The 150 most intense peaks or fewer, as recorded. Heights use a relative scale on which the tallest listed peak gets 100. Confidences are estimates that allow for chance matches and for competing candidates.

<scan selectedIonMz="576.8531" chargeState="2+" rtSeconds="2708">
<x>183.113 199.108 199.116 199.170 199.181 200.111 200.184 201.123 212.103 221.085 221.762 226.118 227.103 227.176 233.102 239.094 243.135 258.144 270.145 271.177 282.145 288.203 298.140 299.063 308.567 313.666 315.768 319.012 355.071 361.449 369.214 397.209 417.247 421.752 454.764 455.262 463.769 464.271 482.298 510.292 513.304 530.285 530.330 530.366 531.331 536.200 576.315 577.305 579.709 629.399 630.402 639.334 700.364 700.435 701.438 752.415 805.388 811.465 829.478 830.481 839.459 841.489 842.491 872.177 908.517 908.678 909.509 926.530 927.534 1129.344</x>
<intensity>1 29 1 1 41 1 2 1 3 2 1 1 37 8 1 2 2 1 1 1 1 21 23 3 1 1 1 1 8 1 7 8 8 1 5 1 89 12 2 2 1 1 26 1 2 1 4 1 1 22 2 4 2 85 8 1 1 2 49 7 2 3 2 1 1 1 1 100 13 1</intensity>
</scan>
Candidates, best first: {"LIPEAVLEIR": "99%"}
Modified residues: none
Formula: C53H93N13O15
Monoisotopic mass: 1151.6914 Da
Precursor error: +0.2 ppm
Backbone bonds with an ion: 7 of 9
Species: Chlorobaculum tepidum
Observed mass: 1151.692 Da
Residues whose order the peaks leave open: I9-R10
What each peak is:
int. PE-CO: 199.108
a2: 199.181
a2 isotope: 200.184
int. PE: 227.103
b2: 227.176
int. LE: 243.135
y2-NH3: 271.177
y2: 288.203
int. PEA: 298.140
int. PEAV: 397.209
y3: 417.247
y8-H2O++: 454.764
y8-H2O++ isotope: 455.262
y8++: 463.769
y8++ isotope: 464.271
int. PEAVL: 510.292
y4-NH3: 513.304
y4: 530.330
y4 isotope: 531.331
y5: 629.399
y5 isotope: 630.402
int. PEAVLE: 639.334
y6: 700.435
y6 isotope: 701.438
y7-H2O: 811.465
y7: 829.478
y7 isotope: 830.481
y8-H2O: 908.517
y8-NH3: 909.509
y8: 926.530
y8 isotope: 927.534

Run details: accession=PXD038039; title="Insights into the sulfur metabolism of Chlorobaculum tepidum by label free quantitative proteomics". Sample species: Chlorobaculum tepidum TLS. Conditions of this sample: material: extracellular sulfur globules; time: 40 hours post incubation. The protein sample was treated with trypsin for digestion. Frag. method: HCD.